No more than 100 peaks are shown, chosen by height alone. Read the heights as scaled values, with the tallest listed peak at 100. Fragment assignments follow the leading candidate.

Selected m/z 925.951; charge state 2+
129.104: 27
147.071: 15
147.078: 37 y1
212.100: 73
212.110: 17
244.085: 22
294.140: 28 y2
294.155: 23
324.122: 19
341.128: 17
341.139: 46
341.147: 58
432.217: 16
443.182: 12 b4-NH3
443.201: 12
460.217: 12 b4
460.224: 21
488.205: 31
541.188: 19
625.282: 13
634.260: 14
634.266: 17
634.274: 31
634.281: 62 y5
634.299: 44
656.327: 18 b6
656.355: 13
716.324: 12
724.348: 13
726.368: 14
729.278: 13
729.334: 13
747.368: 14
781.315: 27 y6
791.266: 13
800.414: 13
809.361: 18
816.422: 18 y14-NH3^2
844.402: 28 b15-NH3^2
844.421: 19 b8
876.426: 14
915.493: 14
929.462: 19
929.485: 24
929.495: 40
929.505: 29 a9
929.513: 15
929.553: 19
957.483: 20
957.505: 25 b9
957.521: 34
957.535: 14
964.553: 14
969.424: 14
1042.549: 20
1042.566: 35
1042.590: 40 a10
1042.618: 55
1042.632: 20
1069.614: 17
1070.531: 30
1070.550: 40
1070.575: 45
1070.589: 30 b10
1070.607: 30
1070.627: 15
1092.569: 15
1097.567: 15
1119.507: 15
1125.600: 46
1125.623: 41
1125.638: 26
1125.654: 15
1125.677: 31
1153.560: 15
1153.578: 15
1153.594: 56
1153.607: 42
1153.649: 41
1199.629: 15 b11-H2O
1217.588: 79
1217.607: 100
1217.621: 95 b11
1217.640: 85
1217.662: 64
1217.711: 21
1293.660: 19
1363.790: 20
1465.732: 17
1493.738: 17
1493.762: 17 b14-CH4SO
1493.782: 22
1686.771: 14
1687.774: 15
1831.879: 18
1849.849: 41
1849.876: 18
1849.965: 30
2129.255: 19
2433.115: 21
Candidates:
* SDRTPVSTIIM(ox)PNEFQ (confidence 99%)
Explained intensity: 19%
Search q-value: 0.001
Neutral mass: 1849.887 Da

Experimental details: Sampled organism(s): Homo sapiens. Sample details: run type: fraction series; strain: IHW09052; material: HLA-homozygous B lymphoblastoid cells; medium: RPMI with 15% fetal bovine serum and sodium pyruvate; extract: HLA-DQ-bound peptides (SPVL3 antibody affinity eluate); fraction: RP-HPLC fraction 23. Peptides analyzed as is, no protease digest. Instrument of acquisition: TripleTOF 5600.